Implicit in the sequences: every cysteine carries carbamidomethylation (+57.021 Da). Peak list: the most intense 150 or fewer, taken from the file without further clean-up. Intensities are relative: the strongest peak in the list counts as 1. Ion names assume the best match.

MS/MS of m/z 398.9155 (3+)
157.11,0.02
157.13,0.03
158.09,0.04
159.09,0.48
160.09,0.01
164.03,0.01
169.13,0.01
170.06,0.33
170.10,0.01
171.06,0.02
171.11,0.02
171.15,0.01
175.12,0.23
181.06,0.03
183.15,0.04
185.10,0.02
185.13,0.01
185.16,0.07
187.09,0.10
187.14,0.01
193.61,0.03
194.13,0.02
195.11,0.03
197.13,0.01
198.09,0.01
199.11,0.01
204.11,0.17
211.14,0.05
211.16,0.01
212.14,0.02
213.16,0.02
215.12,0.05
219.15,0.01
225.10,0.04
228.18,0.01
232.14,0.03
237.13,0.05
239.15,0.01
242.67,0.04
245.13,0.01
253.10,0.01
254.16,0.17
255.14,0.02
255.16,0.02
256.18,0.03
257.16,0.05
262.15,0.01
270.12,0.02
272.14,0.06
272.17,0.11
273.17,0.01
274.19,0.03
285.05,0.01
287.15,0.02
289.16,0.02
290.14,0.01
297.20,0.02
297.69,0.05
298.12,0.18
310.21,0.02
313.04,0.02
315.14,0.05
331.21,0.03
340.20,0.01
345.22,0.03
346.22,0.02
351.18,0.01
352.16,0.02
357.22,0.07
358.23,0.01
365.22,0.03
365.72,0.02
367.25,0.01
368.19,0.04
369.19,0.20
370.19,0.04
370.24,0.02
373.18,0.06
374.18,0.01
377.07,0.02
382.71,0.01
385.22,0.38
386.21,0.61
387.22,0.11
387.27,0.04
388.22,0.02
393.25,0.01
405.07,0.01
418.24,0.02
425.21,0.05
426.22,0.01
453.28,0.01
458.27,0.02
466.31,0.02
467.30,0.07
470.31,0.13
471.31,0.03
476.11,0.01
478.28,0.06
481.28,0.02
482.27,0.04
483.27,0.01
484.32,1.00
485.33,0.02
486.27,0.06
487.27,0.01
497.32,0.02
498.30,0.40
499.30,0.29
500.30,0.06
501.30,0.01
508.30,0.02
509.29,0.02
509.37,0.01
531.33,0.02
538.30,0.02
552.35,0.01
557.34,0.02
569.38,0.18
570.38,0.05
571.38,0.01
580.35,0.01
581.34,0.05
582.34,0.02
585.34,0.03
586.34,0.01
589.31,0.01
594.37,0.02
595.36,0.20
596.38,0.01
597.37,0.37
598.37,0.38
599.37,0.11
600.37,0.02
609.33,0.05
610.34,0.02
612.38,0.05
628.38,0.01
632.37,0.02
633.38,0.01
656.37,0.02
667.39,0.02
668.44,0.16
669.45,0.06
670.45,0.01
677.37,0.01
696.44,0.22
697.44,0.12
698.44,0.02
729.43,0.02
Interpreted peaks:
| m/z | ion |
|---|---|
| 386.21 | y3 |
| 498.30 | b4 |
| 598.37 | y5 |
| 385.22 | b3 |
| 597.37 | b5 |
| 696.44 | b6 |
| 369.19 | y3-NH3 |
| 569.38 | a5 |
| 668.44 | a6 |
| 470.31 | a4 |
| 697.44 | b6 M+1 |
| 599.37 | y5 M+1 |
| 387.22 | y3 M+1 |
| 357.22 | a3 |
| 272.14 | y2-NH3 |
| 669.45 | a6 M+1 |
| 570.38 | a5 M+1 |
| 581.34 | y5-NH3 |
| 482.27 | y4-NH3 |
| 368.19 | b3-NH3 |
| 370.19 | y3-NH3 M+1 |
| 471.31 | a4 M+1 |
| 256.18 | b2 |
| 193.61 | y3²⁺ |
| 698.44 | b6 M+2 |
| 600.37 | y5 M+2 |
| 481.28 | b4-NH3 |
| 466.31 | internal VIPR |
| 289.16 | y2 |
| 310.21 | internal VIP |
| 582.34 | y5-NH3 M+1 |
| 388.22 | y3 M+2 |
| 367.25 | internal IPR |
| 228.18 | a2 |
| 670.45 | a6 M+2 |
| 239.15 | b2-NH3 |
| 483.27 | y4-NH3 M+1 |
| 358.23 | a3 M+1 |
| 571.38 | a5 M+2 |
| 580.35 | b5-NH3 |
Suggested sequence: RVEIVVIPRN
Confidence: very high
Modified residues: none
Error: +0.2 ppm
Share of listed intensity explained: 42%
Bond coverage: 7 of 9
Protein match: OmpA domain protein (SPO3576, Q5LMI7)
Position in protein: 212-221
Protein's organism: Ruegeria pomeroyi
Measured neutral mass: 1193.725 Da
Probable second peptide in the scan: LKMEIEDPTIKDR, 4+, precursor 397.72. Ions: y1 175.12, y3 418.24, y4 531.33, y5 632.37, y6 729.43

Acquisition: The study covers Alteromonas macleodii and Ruegeria pomeroyi DSS-3. Two copiotrophic marine bacteria, Ruegeria pomeroyi DSS-3 and Alteromonas macleodii MIT1002, were grown in batch culture on glucose, acetate, or both at equal carbon equivalents. Growth, uptake, respiration and gene and protein expression were followed through the growth cycle to understand determinants of bacterial growth and carbon use efficiency. Proteomes of biological triplicates were measured by label-free LC-MS/MS. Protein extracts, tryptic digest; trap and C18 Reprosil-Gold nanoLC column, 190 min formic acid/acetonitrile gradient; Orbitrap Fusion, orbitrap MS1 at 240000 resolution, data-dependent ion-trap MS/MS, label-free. Experimental condition: strain: DSS-3; material: cells; medium: glucose + acetate. Enzyme used for proteolysis: trypsin. The instrument was Orbitrap Fusion.